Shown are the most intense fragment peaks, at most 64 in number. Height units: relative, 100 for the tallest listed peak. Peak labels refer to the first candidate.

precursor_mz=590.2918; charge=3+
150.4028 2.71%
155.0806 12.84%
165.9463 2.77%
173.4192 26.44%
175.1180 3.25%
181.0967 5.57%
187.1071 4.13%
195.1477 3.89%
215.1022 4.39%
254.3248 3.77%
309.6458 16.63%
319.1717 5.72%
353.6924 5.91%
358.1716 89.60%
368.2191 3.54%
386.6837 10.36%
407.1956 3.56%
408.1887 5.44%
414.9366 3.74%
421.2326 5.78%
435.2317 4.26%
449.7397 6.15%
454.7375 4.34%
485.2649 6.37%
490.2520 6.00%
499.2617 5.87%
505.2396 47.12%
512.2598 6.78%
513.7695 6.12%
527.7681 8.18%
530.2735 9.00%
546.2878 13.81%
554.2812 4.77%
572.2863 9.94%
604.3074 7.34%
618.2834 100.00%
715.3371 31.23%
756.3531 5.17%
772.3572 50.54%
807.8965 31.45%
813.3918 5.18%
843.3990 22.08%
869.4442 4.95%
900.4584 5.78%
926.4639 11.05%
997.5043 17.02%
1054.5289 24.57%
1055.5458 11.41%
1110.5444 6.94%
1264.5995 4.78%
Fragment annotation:
m/z 175.1180: y(1)
m/z 181.0967: y(3) 2+
m/z 435.2317: y(8) 2+
m/z 454.7375: y(9)-H2O 2+
m/z 490.2520: y(10)-H2O 2+
m/z 499.2617: y(10) 2+
m/z 772.3572: b(8)
m/z 843.3990: b(9)
m/z 869.4442: y(8)
m/z 926.4639: y(9)
m/z 997.5043: y(10)
Rank 1: GFPGQDGLAGPK(+58.01)GAPGER
Posterior probability: 0.30
Neutral mass: 1767.854 Da

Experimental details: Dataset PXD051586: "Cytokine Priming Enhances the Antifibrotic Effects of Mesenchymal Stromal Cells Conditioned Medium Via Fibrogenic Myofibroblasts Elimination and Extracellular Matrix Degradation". Biological source: Homo sapiens. The sample: strain: adipose-derived mesenchymal stromal cells; material: conditioned medium; treatment: none (resting); extract: proteins retained on 3 kDa filter. Proteins were digested with trypsin. Run on Orbitrap Fusion.